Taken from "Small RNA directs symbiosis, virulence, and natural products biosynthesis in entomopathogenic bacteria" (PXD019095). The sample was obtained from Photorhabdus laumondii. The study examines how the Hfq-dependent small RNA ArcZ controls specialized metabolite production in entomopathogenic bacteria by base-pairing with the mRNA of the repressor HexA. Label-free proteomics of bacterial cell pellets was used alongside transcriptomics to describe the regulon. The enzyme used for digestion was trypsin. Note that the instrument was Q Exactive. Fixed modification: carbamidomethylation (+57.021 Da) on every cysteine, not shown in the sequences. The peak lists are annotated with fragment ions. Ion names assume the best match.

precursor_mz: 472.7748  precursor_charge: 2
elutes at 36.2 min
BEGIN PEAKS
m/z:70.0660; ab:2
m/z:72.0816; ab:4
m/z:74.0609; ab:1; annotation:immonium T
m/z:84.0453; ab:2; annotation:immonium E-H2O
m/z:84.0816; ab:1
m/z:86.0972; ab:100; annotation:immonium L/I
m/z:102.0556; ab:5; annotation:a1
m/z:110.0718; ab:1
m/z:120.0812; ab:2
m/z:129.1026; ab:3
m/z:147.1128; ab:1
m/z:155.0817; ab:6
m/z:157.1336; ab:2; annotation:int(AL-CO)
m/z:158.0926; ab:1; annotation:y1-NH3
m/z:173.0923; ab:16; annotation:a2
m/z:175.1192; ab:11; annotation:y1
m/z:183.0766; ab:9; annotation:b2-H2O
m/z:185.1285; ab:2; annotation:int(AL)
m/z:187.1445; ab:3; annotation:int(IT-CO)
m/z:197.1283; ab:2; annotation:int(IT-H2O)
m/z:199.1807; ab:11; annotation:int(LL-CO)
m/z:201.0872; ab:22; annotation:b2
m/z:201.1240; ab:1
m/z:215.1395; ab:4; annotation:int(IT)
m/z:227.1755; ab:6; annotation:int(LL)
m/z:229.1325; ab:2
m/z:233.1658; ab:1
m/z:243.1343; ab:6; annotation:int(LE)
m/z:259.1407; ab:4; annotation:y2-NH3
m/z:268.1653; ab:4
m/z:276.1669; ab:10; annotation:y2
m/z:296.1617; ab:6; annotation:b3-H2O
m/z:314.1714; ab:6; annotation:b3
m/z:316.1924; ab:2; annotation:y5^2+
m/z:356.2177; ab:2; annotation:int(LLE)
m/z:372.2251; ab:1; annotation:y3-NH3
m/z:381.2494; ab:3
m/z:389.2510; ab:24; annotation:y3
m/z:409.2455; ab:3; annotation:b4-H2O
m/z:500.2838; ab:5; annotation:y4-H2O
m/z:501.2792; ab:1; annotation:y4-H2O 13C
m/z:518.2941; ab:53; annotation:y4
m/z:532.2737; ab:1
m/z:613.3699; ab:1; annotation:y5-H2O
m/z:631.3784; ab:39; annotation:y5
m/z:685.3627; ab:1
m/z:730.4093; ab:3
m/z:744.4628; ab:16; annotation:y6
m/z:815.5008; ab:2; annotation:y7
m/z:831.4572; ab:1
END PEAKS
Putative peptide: EALLEITR
P(correct): 0.99
Calculated monoisotopic mass: 943.5338 Da
Mass error: +1.3 ppm
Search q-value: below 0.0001
From protein: Arabinose 5-phosphate isomerase (kdsD, A0A6L9JLF3)
Residues: 221-228
Taxon: Photorhabdus laumondii